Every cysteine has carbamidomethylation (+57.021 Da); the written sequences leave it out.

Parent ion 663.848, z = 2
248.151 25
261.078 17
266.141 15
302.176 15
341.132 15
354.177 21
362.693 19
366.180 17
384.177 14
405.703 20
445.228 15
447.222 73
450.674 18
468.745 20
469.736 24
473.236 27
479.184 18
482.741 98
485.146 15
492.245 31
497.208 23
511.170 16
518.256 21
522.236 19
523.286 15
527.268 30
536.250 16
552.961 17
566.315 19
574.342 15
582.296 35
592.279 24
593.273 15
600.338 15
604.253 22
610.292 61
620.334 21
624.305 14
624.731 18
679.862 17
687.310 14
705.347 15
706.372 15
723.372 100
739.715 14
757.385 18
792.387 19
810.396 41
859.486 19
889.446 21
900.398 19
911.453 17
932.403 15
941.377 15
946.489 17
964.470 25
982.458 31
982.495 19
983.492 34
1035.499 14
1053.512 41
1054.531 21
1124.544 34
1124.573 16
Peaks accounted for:
620.33 → y13^2+
497.21 → b5
610.29 → b6 +L
723.37 → b7 +L
810.40 → b8 +S
405.70 → b8^2+
911.45 → b9 +T
982.50 → b10 +A
1053.51 → b11 +A
527.27 → b11^2+
1124.57 → b12 +A
592.28 → b6-18
593.27 → b6-17
792.39 → b8-18
447.22 → b9-18^2+
964.47 → b10-18
482.74 → b10-18^2+
1035.50 → b11-18
518.26 → b11-18^2+
582.30 → a6
Sequence: SHGNTLLSTAAAAL, probability 99%
Theoretical neutral mass: 1325.6939 Da | Measured neutral mass: 1325.681 Da

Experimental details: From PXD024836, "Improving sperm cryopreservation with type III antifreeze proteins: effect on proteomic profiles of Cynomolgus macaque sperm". Sample details: organism: Macaca fascicularis; material: sperm. The peptides come from proteins digested with trypsin. Mass spectrometer: timsTOF Pro.